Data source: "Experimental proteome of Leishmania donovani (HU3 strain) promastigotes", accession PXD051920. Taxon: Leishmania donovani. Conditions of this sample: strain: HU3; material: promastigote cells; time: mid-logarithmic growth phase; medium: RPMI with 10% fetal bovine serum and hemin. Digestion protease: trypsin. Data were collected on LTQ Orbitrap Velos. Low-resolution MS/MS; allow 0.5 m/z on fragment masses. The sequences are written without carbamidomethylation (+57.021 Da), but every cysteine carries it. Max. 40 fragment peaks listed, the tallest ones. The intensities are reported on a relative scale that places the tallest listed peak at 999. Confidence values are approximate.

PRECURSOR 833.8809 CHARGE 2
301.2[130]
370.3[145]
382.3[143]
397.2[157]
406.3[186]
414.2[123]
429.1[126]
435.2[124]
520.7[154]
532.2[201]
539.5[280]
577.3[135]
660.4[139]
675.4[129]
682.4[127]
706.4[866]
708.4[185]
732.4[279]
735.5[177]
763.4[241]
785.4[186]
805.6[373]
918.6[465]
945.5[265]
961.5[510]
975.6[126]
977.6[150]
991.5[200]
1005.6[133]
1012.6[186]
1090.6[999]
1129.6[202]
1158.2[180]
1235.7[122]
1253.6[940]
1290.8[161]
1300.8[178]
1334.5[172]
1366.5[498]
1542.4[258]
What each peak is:
ion	m/z
b3	301.2
b4-NH3	397.2
b4	414.2
b5	577.3
y6	706.4
b7-NH3	732.4
y7	805.6
y8	918.6
b9	961.5
y10	1090.6
y11-H2O	1235.7
y11	1253.6
b12	1334.5
y12	1366.5
Proposed sequence: GNEIYGDLVDEEADK (99%)
Mods: none | Molecular formula: C70H107N17O30 | Monoisotopic mass: 1665.7370 Da | Mass error: +6.2 ppm | Cleavages seen: 7 of 14 | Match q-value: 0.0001 | Neutral mass: 1665.747 Da | Order taken from the database: G1-E3, G6-D7, D10-E12, A13-K15